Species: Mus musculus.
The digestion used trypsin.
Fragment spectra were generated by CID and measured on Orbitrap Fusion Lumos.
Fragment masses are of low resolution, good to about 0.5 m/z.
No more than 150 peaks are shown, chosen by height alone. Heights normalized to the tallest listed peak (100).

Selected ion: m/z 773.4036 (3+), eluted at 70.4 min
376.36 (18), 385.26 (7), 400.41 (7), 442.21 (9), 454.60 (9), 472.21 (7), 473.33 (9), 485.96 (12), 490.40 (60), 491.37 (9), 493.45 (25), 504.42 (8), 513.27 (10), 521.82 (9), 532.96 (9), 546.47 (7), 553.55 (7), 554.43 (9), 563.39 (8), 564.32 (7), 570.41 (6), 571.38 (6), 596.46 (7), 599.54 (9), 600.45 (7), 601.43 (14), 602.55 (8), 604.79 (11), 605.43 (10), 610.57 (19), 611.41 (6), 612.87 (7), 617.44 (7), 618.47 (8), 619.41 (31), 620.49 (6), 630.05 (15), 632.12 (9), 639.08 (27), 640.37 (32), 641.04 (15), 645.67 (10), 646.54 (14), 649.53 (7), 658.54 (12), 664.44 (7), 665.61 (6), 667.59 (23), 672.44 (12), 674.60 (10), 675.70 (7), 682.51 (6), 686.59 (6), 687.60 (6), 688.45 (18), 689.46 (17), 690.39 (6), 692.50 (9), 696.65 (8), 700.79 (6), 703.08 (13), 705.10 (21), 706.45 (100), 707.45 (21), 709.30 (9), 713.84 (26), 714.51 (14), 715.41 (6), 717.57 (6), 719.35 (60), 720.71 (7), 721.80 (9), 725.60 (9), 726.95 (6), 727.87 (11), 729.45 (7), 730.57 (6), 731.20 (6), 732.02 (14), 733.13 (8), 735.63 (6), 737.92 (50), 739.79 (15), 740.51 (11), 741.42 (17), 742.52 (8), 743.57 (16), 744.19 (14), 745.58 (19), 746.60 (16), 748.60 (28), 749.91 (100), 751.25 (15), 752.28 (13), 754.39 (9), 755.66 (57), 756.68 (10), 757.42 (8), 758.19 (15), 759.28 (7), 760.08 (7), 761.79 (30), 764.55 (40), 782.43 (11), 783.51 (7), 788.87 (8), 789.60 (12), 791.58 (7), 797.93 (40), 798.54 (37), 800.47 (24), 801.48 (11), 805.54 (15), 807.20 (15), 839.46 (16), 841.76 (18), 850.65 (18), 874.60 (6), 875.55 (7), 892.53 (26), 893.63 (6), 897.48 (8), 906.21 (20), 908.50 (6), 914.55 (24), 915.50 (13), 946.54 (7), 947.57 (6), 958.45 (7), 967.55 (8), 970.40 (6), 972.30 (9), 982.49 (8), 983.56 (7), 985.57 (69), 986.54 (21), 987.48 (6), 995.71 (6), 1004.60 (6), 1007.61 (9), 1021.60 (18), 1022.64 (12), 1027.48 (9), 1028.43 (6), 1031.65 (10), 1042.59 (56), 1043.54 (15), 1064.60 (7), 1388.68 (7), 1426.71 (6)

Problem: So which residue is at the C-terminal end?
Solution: K, that is, lysine.

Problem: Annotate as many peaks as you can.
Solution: 376.36: y1+, 473.33: y2-NH3+, 490.40: y2+, 491.37: y2+ isotope, 521.82: b9++, 570.41: b10++, 601.43: b4+, 619.41: y3+, 620.49: y3+ isotope, 639.08: y10++, 640.37: b12-H2O++, 649.53: b12++, 667.59: y11++, 672.44: b5+, 688.45: y4-H2O+, 703.08: y12++, 706.45: y4+, 707.45: y4+ isotope, 713.84: b13++, 757.42: b14++, 760.08: y13++, 782.43: b6-H2O+, 797.93: b15-H2O++, 800.47: b6+, 801.48: b6+ isotope, 805.54: y5+, 807.20: b15++, 850.65: b16++ or y15-H2O++, 874.60: y6-H2O+, 875.55: y6-NH3+, 892.53: y6+, 893.63: y6+ isotope, 897.48: b7-NH3+, 914.55: b7+, 915.50: b7+ isotope, 972.30: b18++, 985.57: b8+, 986.54: b8+ isotope, 995.71: y18++, 1004.60: y7-NH3+, 1021.60: y7+, 1022.64: y7+ isotope, 1042.59: b9+, 1043.54: b9+ isotope, 1426.71: b13+

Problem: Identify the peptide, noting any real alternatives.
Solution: [TMT6plex]-VGTNAQNAGPSAESVSENK[TMT6plex] - 99%

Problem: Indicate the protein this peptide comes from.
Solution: Roquin-2 (Rc3h2, P0C090), residues 527 to 545.